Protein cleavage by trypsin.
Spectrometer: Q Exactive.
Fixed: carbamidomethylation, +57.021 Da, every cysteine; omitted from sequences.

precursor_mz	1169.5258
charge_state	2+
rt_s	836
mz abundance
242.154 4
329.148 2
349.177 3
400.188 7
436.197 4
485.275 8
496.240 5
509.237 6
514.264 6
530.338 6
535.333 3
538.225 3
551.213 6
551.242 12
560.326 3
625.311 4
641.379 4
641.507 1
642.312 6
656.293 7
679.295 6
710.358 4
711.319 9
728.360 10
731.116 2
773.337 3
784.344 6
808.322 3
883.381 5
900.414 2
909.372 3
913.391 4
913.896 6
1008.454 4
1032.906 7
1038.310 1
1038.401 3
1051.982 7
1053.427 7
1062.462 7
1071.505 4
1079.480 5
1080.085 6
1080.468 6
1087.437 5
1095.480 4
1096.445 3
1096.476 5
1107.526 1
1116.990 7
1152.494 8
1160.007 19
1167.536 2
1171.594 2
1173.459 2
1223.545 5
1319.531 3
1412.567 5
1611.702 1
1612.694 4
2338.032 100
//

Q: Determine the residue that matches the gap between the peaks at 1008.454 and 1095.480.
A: That is a gap of 87.026, so it matches serine (S) (residue mass 87.032).

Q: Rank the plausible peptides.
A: VDNALQSGNSQESVTEQDSKDS
Match confidence: confident

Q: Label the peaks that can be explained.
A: 329.148 (b3), 349.177 (y3), 400.188 (b4), 436.197 (y4), 496.240 (b5-17), 679.295 (y6), 710.358 (b7-18), 711.319 (b7-17), 728.360 (b7), 808.322 (y7), 909.372 (y8), 913.391 (y17(2+)), 913.896 (y17(2+) M+1), 1008.454 (y9), 1062.462 (y20(2+)), 1095.480 (y10), 1116.990 (b21(2+)), 2338.032 (precursor)

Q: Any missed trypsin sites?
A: The number of missed sites is 1: after K20.